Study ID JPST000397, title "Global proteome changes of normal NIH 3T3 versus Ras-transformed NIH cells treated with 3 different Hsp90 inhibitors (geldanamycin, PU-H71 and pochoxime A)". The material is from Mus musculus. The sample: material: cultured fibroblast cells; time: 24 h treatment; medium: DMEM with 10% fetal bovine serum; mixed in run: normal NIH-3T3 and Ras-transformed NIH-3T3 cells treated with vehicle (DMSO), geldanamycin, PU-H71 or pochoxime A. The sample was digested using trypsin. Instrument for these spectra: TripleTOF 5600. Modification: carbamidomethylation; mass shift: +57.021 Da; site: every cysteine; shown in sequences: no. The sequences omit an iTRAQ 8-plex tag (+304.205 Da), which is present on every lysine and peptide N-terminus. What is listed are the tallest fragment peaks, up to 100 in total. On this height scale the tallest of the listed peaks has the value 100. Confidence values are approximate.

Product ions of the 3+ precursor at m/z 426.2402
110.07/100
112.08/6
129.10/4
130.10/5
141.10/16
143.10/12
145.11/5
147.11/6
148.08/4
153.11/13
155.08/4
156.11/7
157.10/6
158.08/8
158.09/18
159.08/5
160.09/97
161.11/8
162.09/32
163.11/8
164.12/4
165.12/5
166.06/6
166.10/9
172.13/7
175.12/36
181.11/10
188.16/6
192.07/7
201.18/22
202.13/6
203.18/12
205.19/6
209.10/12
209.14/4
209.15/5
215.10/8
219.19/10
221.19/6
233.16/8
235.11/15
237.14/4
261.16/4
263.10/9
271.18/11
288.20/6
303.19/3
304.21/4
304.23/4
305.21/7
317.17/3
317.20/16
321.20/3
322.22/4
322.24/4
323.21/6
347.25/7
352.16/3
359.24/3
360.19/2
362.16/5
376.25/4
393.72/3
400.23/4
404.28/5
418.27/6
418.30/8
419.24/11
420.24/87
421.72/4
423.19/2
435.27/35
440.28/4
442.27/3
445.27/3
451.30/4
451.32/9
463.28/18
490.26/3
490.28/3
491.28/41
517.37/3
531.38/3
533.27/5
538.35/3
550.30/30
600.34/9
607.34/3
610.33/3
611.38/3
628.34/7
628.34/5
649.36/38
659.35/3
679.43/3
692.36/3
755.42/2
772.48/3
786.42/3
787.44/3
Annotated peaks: [(110.07, "imm H"), (158.09, "y1-NH3"), (175.12, "y1"), (181.11, "internal AH-CO"), (209.10, "internal AH"), (215.10, "internal VD"), (233.16, "internal FL-CO"), (235.11, "internal DF-CO"), (237.14, "internal HV"), (261.16, "internal FL"), (263.10, "internal DF"), (271.18, "y2-NH3"), (288.20, "y2"), (305.21, "intact tag"), (352.16, "internal HVD"), (393.72, "y6++"), (420.24, "b1"), (421.72, "b5++"), (435.27, "y3"), (463.28, "a2"), (491.28, "b2"), (533.27, "y4-NH3"), (550.30, "y4"), (600.34, "a3"), (610.33, "b3-H2O"), (628.34, "b3"), (649.36, "y5"), (786.42, "y6")]
Peptide candidates:
* DAHVDFLR (0.90)
Formula: C50[13C]7H89N16[15N]O16
Theoretical neutral mass: 1275.6878 Da
Cleavages seen: 7 of 7
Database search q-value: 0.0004
Protein: Integrator complex subunit 13 (IntS13, Q8QZV7)
Order not shown by the fragments: none